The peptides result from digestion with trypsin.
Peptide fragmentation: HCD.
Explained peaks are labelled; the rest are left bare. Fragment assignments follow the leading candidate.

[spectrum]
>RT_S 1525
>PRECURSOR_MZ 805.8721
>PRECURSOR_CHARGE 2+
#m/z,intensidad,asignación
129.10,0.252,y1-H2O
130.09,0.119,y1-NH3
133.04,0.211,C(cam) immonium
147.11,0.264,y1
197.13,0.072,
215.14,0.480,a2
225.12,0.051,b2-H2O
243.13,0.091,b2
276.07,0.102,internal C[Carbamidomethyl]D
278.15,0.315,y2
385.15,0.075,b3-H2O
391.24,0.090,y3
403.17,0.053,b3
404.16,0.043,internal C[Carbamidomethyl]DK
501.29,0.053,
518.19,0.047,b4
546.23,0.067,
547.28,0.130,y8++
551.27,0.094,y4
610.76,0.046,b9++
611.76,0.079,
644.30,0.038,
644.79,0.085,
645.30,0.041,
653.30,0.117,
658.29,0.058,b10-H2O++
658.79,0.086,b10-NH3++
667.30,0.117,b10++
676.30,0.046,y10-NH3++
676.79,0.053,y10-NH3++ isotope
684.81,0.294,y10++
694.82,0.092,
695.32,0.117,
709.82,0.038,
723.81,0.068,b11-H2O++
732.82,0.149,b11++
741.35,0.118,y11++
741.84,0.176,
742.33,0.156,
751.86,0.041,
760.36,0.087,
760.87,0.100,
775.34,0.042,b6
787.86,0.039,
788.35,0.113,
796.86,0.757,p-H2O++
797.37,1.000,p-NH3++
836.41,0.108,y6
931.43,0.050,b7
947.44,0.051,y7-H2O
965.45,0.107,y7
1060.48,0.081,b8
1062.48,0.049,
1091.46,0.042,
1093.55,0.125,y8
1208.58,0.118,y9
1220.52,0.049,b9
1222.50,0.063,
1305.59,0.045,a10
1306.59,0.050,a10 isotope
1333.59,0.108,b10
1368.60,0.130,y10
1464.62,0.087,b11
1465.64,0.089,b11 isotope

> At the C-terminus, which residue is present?
It is lysine (K).

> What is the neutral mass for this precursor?
The expression (m/z − 1.00728) × 2 evaluates to 1609.730 Da.

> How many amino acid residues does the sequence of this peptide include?
The peptide is 12 residues long.

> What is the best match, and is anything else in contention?
1. EIC[Carbamidomethyl]DKEREC[Carbamidomethyl]LMK - 99%

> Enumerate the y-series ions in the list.
y1, y2, y3, y4, y6, y7, y8, y9, y10 and y11.

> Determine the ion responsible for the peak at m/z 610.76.
m/z 610.76 is due to b9++, that is, the first 9 residues (EICDKEREC), charge 2+.